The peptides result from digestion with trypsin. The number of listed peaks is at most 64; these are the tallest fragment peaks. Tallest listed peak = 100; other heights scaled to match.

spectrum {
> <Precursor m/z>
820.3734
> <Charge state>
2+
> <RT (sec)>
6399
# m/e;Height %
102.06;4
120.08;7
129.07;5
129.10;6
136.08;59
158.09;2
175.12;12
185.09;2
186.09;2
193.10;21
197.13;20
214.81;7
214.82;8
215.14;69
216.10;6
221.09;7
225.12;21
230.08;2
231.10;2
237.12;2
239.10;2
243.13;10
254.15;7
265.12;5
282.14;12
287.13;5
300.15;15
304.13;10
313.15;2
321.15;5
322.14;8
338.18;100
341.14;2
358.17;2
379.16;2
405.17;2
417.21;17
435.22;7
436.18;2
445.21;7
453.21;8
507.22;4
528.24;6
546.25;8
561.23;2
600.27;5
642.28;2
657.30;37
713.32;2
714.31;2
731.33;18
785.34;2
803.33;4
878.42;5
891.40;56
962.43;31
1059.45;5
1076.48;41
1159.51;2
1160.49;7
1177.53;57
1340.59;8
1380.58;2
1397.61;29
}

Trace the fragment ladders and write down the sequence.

Precursor m/z 820.3734, charge 2+, neutral mass 1638.732 Da.

y series | from C-terminus | start H2O + H+ (19.018):
y1 175.12: +156.10 = R
y2 338.18: +163.06 = Y
y3 453.21: +115.03 = D
y4 600.27: +147.06 = F
y5 657.30: +57.03 = G
y7 891.40: +234.10 = perhaps A + Y, or F + S, or H + P (order unknown)
y8 962.43: +71.03 = A
y9 1076.48: +114.05 = N
y10 1177.53: +101.05 = T
y11 1340.59: +163.06 = Y
y12 1397.61: +57.02 = G
Remaining mass between the last y ion and MH+: 242.13 = perhaps E + L/I, or K + N (order unknown)

b-ion ladder, read starting at the N-terminus, from a single proton (1.007):
b2 243.13: +242.12 = perhaps E + L/I, or K + N (order unknown)
b3 300.15: +57.02 = G

These singly charged ions give only part of the sequence: <gap 242.12>GYTNA<gap 234.10>GFDYR.

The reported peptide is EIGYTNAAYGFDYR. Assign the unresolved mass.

- EI: calculated 242.127, observed 242.12
- AY: calculated 234.100, observed 234.10
The peptide's calculated mass is 1638.731 Da.

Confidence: almost certain
Annotation: a1 = 102.06, immonium F = 120.08, immonium Y = 136.08, y1-NH3 = 158.09, y1 = 175.12, internal NA = 186.09, internal GY-CO = 193.10, a2 = 215.14, internal TN = 216.10, internal GY = 221.09, b2-H2O = 225.12, internal YT-CO = 237.12, b2 = 243.13, internal YT = 265.12, b3-H2O = 282.14, internal TNA = 287.13, b3 = 300.15, internal GYT-H2O = 304.13, y2-NH3 = 321.15, internal GYT = 322.14, y2 = 338.18, internal TNAA = 358.17, internal YTN = 379.16, internal IGYT = 435.22, y3-NH3 = 436.18, b4-H2O = 445.21, y3 = 453.21, b5-H2O = 546.25, y4 = 600.27, y5 = 657.30, b7-H2O = 731.33, y6-NH3 = 803.33, y7 = 891.40, y8 = 962.43, y9-NH3 = 1059.45, y9 = 1076.48, y10-H2O = 1159.51, y10-NH3 = 1160.49, y10 = 1177.53, y11 = 1340.59, y12-NH3 = 1380.58, y12 = 1397.61